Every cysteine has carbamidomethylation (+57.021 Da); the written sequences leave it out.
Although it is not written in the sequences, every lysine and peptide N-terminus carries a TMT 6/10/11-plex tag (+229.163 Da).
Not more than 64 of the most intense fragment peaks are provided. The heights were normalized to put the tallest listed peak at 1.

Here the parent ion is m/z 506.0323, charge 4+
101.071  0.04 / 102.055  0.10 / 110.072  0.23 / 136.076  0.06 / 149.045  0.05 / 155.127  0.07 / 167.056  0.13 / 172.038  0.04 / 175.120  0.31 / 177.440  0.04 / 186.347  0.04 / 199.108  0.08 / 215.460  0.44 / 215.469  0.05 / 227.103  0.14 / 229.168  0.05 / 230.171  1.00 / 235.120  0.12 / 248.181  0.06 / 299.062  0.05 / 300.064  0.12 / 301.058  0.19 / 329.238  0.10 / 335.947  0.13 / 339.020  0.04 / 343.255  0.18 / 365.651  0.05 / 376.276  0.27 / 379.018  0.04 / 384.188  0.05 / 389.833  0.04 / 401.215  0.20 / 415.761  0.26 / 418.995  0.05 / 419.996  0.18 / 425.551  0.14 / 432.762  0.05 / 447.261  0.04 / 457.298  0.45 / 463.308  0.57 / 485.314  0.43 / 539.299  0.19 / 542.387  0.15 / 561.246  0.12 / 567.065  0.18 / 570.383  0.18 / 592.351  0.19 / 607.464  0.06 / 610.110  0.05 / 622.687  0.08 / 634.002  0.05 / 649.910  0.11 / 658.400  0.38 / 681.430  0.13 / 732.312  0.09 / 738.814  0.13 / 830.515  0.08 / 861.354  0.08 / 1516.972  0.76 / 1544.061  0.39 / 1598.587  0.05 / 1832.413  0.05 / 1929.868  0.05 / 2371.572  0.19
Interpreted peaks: y1 +K 376.276; y2 +S 463.308; y3 +E 592.351; b1 +V 329.238; b4 +SLE 658.400; b8^2+ 539.299; Imm-Q 101.071; Imm-E 102.055; Imm-H 110.072; tag ion 230.171
Candidate sequences:
1) VSLEPHQGPGTPESK (confidence 90%)
Elemental formula: C83[13C]8H147N21[15N]2O28
Matched intensity: 30%
Bond coverage: 6 of 14
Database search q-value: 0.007
From protein: Nuclear mitotic apparatus protein 1 (NUMA1, Q14980)
Residues: 1990-2004
Stretches of unproven order: S2-E4, P5-G8, P9-P12

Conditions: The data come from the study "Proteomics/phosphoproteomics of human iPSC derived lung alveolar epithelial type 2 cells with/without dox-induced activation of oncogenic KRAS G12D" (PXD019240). The sample under study is from Homo sapiens. The sample: strain: iPSC line with NKX2-1 GFP and SFTPC tdTomato reporters; material: iPSC-derived alveolar epithelial type 2 cells; genotype: doxycycline-inducible KRAS G12D in AAVS1; extract: whole proteome; tmt mix: doxycycline vs vehicle. Enzymatic digestion was performed using trypsin. Instrument for these spectra: Q Exactive HF-X. Fragments with a clear isotope pattern were recalculated as singly charged ions.